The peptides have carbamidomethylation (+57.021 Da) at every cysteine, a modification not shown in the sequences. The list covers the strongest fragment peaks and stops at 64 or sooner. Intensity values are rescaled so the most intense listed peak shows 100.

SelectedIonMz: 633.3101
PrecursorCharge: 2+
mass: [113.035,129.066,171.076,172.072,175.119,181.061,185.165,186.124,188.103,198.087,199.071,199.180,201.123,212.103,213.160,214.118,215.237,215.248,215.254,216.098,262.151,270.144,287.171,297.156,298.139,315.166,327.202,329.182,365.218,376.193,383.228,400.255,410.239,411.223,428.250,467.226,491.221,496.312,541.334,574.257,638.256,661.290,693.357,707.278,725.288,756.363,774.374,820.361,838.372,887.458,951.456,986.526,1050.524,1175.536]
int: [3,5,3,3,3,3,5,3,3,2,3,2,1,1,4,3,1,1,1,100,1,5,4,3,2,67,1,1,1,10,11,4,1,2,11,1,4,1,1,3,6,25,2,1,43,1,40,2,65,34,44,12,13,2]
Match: TNVILSM[Oxidation]DNSR (confidence 0.99)
PTMs: oxidation on M7
Chemical formula: C50H88N16O20S
Error: -2.0 ppm
Explained intensity: 92%
Bonds covered: 9 of 10
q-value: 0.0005
Source protein: Keratin, type II cytoskeletal 2 epidermal (KRT2, P35908)
Location: 331-341
Specificity: one end was not made by the enzyme
Peak assignments:
| m/z | ion |
|---|---|
| 175.119 | y1 |
| 262.151 | y2 |
| 376.193 | y3 |
| 491.221 | y4 |
| 638.256 | y5 |
| 725.288 | y6 |
| 838.372 | y7 |
| 951.456 | y8 |
| 1050.524 | y9 |
| 216.098 | b2 |
| 315.166 | b3 |
| 428.250 | b4 |
| 541.334 | b5 |
| 574.257 | y5-CH4SO |
| 661.290 | y6-CH4SO |
| 707.278 | y6-H2O |
| 774.374 | y7-CH4SO |
| 820.361 | y7-H2O |
| 887.458 | y8-CH4SO |
| 467.226 | y8-H2O++ |
| 986.526 | y9-CH4SO |
| 198.087 | b2-H2O |
| 199.071 | b2-NH3 |
| 297.156 | b3-H2O |
| 298.139 | b3-NH3 |
| 410.239 | b4-H2O |
| 411.223 | b4-NH3 |
| 188.103 | a2 |
| 287.171 | a3 |
| 400.255 | a4 |
| 185.165 | int VI-CO |
| 186.124 | int NV-CO |
| 201.123 | int LS |
| 213.160 | int VI |
| 214.118 | int NV |
| 327.202 | int NVI |

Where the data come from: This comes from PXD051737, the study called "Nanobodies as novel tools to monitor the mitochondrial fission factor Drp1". Sampled organism(s): Homo sapiens. Experimental condition: strain: U2OS; material: cell lysate pull-down (bound fraction); extract: nanotrap immunoprecipitation. Proteins were cut into peptides with trypsin. Spectra from Q Exactive HF. Multiply charged fragments may be listed at their singly charged m/z, since the data were charge-deconvoluted.